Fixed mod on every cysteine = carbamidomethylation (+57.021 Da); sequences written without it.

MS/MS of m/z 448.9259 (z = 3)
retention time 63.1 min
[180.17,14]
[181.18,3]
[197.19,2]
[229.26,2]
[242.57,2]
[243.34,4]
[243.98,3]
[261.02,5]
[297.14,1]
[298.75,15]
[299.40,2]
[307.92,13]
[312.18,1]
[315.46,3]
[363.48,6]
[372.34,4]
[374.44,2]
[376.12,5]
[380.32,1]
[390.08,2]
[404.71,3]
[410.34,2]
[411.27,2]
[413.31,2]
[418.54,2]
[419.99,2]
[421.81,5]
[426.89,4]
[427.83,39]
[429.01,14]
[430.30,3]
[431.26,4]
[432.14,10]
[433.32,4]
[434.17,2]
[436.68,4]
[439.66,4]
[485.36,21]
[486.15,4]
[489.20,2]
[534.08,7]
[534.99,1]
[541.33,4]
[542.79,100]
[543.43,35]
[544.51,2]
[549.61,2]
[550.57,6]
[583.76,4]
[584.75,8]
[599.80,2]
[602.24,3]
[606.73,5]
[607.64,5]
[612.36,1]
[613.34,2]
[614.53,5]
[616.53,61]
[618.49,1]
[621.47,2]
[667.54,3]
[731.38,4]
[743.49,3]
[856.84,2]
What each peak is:
| m/z | ion |
|---|---|
| 485.36 | y4 |
| 614.53 | y5 |
| 307.92 | y5^2+ |
| 743.49 | y6 |
| 372.34 | y6^2+ |
| 542.79 | y9^2+ |
| 616.53 | y10^2+ |
| 261.02 | b2 |
| 376.12 | b3 |
| 602.24 | b5 |
| 731.38 | b6 |
| 298.75 | y5-H2O^2+ |
Call: LM[Oxidation]DLLEEGLK[Label:13C(6)]R[Label:13C(6)]
Confidence: confident, 99%
Elemental formula: C45[13C]12H101N15O19S
Theoretical neutral mass: 1343.7521 Da
Mass error: +2.8 ppm
Explained intensity: 49%
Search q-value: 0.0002
Protein: Arginine--tRNA ligase, cytoplasmic (Rars1, Q9D0I9)
Organism: Mus musculus
Neutral mass: 1343.756 Da
Order not fixed by the main ion series: G8-R11

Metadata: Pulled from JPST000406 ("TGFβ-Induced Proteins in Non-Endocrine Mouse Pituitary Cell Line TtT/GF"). Derived from Mus musculus. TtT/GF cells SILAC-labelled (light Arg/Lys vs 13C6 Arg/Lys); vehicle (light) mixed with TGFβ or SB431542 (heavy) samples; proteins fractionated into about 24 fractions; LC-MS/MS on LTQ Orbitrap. Protease: trypsin. Acquisition instrument: LTQ Orbitrap. MS2 resolution: low (0.5 m/z tolerance).